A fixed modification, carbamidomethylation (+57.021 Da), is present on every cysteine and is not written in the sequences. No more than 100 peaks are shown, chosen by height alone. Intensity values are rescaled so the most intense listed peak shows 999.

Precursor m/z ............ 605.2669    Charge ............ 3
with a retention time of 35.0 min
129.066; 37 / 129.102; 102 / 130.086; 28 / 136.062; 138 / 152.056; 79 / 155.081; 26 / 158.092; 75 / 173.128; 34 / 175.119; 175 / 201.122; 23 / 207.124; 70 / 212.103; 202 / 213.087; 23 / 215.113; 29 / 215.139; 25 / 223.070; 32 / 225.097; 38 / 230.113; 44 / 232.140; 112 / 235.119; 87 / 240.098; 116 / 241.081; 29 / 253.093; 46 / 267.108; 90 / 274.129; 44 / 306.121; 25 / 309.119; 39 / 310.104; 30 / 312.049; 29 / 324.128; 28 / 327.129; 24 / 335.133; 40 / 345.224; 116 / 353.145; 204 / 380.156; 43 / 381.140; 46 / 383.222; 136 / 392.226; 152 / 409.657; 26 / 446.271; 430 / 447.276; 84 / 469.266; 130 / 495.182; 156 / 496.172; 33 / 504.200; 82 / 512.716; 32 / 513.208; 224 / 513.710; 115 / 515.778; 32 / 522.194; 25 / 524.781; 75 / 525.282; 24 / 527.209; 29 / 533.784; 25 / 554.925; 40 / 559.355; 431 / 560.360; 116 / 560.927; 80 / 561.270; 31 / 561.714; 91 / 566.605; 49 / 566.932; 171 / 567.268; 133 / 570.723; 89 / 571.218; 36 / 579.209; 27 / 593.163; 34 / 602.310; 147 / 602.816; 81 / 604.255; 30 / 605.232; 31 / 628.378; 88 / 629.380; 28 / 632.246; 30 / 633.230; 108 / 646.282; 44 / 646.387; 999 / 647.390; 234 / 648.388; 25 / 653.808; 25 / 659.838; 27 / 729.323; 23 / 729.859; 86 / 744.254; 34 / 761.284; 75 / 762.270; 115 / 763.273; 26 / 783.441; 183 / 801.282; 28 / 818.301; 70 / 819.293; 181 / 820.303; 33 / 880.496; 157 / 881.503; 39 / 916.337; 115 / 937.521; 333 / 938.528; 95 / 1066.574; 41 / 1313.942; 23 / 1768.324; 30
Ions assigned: 175.119: y1; 232.140: y2; 345.224: y3; 446.271: y4; 559.355: y5; 646.387: y6; 783.441: y7; 392.226: y7 2+; 880.496: y8; 937.521: y9; 469.266: y9 2+; 1066.574: y10; 533.784: y10 2+; 602.310: y11 2+; 158.092: y1-NH3; 215.113: y2-NH3; 628.378: y6-H2O; 383.222: y7-H2O 2+; 524.781: y10-H2O 2+; 729.859: y14-H3PO4 2+; 240.098: b2-H2O; 241.081: b2-NH3; 327.129: b3-H3PO4; 593.163: b5-H2O; 230.113: a2; 155.081: int(GP); 173.128: int(SL-CO); 201.122: int(SL); 207.124: int(PH-CO); 215.139: int(LT); 225.097: int(HS); 235.119: int(PH); 253.093: int(DH); 267.108: int(HE); 324.128: int(ADH); 447.276: y4 isotope; 525.282: y10-H2O 2+ isotope; 560.360: y5 isotope; 602.816: y11 2+ isotope; 629.380: y6-H2O isotope; 647.390: y6 isotope; 648.388: y6 2nd isotope; 881.503: y8 isotope; 938.528: y9 isotope
Peptide candidates:
  QES[Phospho]ADHEGPHSLTLGR: 0.99
PTMs: phosphorylation on S3
Formula: C71H113N24O30P
Error: -0.2 ppm
Intensity explained: 59%
Bond coverage: 11 of 15
Source protein: Spectrin beta chain (Sptbn4, Q8VIE5)
Residues: 2266-2281
Organism: Mus musculus
Order taken from the database: Q1-D5

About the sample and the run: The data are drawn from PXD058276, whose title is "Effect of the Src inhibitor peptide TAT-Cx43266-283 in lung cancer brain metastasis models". Organism(s): Mus musculus. The sample: extract: phosphopeptides (titanium dioxide enrichment). The digesting enzyme was trypsin. Mass spectrometer used: Q Exactive.